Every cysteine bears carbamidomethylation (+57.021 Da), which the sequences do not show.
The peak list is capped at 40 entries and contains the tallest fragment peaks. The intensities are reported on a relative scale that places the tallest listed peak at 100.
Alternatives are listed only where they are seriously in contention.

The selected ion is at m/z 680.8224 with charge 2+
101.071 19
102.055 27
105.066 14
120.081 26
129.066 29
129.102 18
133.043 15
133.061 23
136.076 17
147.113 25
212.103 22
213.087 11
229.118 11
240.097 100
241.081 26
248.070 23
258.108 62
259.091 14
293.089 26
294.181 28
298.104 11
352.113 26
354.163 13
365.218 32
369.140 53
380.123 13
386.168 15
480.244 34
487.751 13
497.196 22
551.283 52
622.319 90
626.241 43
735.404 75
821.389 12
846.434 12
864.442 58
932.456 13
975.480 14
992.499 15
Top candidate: [-17.0265]-QQEQELAADAFK
Match confidence: near certain
Close rivals: n/a
Mods: cyclisation to pyroglutamate on the N-terminus | Chemical formula: C59H89N15O22 | Precursor mass error: -0.3 ppm | Share of listed intensity explained: 76% | Protein match: Glucosidase 2 subunit beta (PRKCSH, P14314) | Organism: Homo sapiens | Precursor neutral mass: 1359.630 Da | Order not fixed by the main ion series: Q1-Q2
Assigned peaks: 147.113: y1; 294.181: y2; 365.218: y3; 480.244: y4; 551.283: y5; 622.319: y6; 735.404: y7; 864.442: y8; 992.499: y9; 240.097: b2; 369.140: b3; 497.196: b4; 626.241: b5; 129.102: y1-H2O; 846.434: y8-H2O; 975.480: y9-NH3; 487.751: y9-H2O²⁺; 352.113: b3-NH3; 212.103: a2; 258.108: int(QE); 386.168: int(QEQ); 101.071: immonium Q; 102.055: immonium E; 120.081: immonium F

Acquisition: The sample analysed here came from Homo sapiens. Recorded for this sample: strain: HCA2-hTert; material: primary fibroblasts; genotype: ATG7 knockout; treatment: heavy SILAC labeling (13C6 Arg, 13C6 Lys); time: 4 days of labeling; medium: SILAC MEM with 15% dialyzed FBS; setting: confluent quiescent culture. Fragment ions were generated by HCD.